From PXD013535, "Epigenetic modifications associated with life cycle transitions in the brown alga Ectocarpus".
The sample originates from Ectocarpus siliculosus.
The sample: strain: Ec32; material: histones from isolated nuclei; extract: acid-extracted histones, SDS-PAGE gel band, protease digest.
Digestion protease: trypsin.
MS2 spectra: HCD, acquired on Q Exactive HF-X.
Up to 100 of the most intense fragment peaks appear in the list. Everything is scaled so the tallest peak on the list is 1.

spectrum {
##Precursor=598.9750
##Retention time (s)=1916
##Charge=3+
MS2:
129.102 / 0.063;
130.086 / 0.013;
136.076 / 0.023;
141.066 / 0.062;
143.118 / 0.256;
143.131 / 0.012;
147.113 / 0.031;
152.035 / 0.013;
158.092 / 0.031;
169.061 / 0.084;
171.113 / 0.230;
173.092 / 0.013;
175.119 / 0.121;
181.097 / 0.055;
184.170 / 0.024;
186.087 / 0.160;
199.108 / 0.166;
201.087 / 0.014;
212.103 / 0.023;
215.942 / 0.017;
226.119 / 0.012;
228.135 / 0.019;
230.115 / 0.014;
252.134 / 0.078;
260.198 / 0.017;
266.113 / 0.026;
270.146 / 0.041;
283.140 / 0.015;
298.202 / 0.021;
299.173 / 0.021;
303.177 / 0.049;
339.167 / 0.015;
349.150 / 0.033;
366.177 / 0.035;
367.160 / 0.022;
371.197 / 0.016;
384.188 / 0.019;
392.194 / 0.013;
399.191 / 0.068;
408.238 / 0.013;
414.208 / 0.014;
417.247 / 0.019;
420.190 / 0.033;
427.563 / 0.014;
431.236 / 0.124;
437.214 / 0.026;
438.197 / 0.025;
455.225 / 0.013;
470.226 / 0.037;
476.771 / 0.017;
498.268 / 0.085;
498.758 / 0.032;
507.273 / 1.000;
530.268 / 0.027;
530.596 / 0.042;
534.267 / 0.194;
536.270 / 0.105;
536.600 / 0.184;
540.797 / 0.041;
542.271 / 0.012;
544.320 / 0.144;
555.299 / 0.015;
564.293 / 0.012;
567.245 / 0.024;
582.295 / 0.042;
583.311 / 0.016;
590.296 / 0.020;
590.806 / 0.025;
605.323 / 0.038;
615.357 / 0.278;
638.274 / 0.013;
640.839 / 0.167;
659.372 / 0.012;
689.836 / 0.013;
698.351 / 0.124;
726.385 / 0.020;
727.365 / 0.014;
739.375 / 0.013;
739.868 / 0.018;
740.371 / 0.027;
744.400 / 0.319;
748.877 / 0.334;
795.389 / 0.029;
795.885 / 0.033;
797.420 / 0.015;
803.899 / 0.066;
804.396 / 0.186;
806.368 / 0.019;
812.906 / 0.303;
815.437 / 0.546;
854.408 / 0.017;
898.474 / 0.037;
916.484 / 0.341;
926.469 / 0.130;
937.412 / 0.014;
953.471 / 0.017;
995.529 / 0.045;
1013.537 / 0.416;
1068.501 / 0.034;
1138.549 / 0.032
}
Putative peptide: AVQTDAEQHRLELER, confident
Molecular formula: C74H123N25O27
Theoretical neutral mass: 1793.9020 Da
Error: +0.6 ppm
Matched intensity: 26%
Source protein: DUF4139 domain-containing protein (Esi_0069_0070, D8LRN7)
Organism: Ectocarpus siliculosus
Order taken from the database: A1-V2, L11-E12, L13-E14
Assignments:
a2	143.12
y1-NH3	158.09
b2	171.11
y1	175.12
b3	299.17
y6 2+	408.24
y3	417.25
y7 2+	476.77
y8 2+	540.80
y13 3+	542.27
y9 2+	605.32
y10 2+	640.84
y5	659.37
b12 2+	689.84
y11 2+	698.35
y12-H2O 2+	739.87
y12-NH3 2+	740.37
y12 2+	748.88
y13-H2O 2+	803.90
y13-NH3 2+	804.40
y13 2+	812.91
Probably mixed in: ANPTAEALQQR [z=2] - b2 186.09, b3 283.14, y2 303.18, b4 384.19, y3 431.24, b5 455.23, y4 544.32, y5 615.36, y6 744.40, y7 815.44, y8 916.48, y9 1013.54